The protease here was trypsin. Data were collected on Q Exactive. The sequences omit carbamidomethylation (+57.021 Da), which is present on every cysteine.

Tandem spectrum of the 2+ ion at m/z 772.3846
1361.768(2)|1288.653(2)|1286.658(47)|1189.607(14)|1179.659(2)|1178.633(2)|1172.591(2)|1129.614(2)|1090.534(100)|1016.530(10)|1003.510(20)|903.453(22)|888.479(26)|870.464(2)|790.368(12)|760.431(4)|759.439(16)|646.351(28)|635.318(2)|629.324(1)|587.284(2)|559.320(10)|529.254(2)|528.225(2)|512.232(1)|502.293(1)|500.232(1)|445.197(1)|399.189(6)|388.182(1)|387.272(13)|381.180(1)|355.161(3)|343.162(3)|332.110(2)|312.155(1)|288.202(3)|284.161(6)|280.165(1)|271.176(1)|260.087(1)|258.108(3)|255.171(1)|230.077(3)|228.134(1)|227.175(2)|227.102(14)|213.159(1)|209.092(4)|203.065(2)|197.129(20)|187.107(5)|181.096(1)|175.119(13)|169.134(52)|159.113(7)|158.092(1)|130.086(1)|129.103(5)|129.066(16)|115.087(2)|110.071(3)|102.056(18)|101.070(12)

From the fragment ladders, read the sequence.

The 2+ precursor at m/z 772.3846 corresponds to a neutral mass of 1542.755 Da.

y ladder, starting at 19.018 for water plus a proton, read from the C-terminus:
y1 175.119: +156.101 = R
y2 288.202: +113.083 = L/I
y3 387.272: +99.070 = V
y5 559.320: +172.048 = a gap consistent with D + G
y6 646.351: +87.031 = S
y7 759.439: +113.088 = L/I
y8 888.479: +129.040 = E
y9 1003.510: +115.031 = D
y10 1090.534: +87.024 = S
y11 1189.607: +99.073 = V
y12 1286.658: +97.051 = P
Subtract the last y ion from the whole peptide (MH+): 257.10 = a gap consistent with A + W, or E + Q

The b series is read from the N-terminus and starts from a proton (1.007):
b? 129.066: +128.059 = a gap consistent with Q, or A + G
b? 258.108: +129.042 = E
b? 355.161: +97.053 = P

From these steps alone: (128.059 Da)EPVSDELS(172.048 Da)VLR. Leu and Ile weigh the same, so both are written L.

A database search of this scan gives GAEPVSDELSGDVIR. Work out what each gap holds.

- GA: calculated 128.059, observed 128.059
- GD: calculated 172.048, observed 172.048
Calculated mass 1542.753 Da; observed 1542.755 Da.

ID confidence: secure, 99%
Fragment assignments:
1090.53,y10
169.13,PV-CO internal
1286.66,y12
646.35,y6
888.48,y8
197.13,PV internal
1003.51,y9
102.06,imm(E)
129.07,b2
759.44,y7
1189.61,y11
227.10,EP internal
387.27,y3
175.12,y1
101.07,a2
559.32,y5
159.11,VS-CO internal
399.19,PVSD internal
284.16,PVS internal
187.11,VS internal
209.09,EP-H2O internal
288.20,y2
258.11,b3
355.16,b4
203.07,SD internal
870.46,y8-H2O
332.11,SDE internal
635.32,y12-NH3²⁺
213.16,VI internal
271.18,y2-NH3
158.09,y1-NH3
629.32,y6-NH3
445.20,SDEL internal
260.09,SGD internal